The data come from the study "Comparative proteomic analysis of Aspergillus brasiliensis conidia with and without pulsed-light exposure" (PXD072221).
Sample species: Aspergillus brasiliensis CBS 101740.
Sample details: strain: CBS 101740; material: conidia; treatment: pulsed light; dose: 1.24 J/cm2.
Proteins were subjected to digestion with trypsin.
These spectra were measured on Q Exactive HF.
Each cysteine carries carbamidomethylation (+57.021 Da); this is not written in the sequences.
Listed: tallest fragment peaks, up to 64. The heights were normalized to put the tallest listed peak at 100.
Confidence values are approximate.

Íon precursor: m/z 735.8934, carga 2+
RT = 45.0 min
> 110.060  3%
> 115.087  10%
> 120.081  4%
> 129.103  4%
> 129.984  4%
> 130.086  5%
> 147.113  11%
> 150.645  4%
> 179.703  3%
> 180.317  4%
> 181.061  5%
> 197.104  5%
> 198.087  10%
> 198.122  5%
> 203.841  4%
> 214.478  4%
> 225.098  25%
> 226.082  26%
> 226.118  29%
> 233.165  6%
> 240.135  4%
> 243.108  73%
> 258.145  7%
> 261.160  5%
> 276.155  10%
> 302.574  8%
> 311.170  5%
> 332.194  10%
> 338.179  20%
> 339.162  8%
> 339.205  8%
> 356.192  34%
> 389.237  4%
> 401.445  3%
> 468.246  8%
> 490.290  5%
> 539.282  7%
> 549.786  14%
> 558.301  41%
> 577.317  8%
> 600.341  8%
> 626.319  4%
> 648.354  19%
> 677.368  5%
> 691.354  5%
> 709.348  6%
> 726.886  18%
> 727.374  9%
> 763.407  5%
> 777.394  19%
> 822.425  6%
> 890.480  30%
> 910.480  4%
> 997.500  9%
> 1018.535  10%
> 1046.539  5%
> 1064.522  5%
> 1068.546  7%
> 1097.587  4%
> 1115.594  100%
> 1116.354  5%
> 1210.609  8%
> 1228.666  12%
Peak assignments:
1115.59	y10
243.11	b2
558.30	y10^2
356.19	b3
890.48	y8
226.12	internal-PQ
226.08	b2-NH3
225.10	b2-H2O
338.18	b3-H2O
648.35	y6
777.39	y7
726.89	p-H2O^2
549.79	y10-NH3^2
1228.67	y11
147.11	y1
1018.54	y9
276.16	y2
727.37	p-NH3^2
339.21	internal-LPQ
577.32	y5
468.25	internal-PQLE
339.16	b3-NH3
258.15	y2-H2O
539.28	internal-PQLEA
490.29	y4
677.37	b6-NH3
198.12	internal-PQ-CO
1064.52	b10-H2O
130.09	y1-NH3
389.24	y3
129.10	y1-H2O
1097.59	y10-H2O
Suggested sequence: QNLPQLEASTIEK (prob. 99%)
Modified residues: none | Chemical formula: C63H107N17O23 | Calculated mass: 1469.7726 Da | Error: -0.2 ppm | Explained intensity: 77% | Backbone bonds with an ion: 11 of 12 | Protein match: Transketolase (ASPBRDRAFT_194499, A0A1L9UPI5) | Location: 528-540 | Species: Aspergillus brasiliensis | Order not shown by the fragments: Q1-N2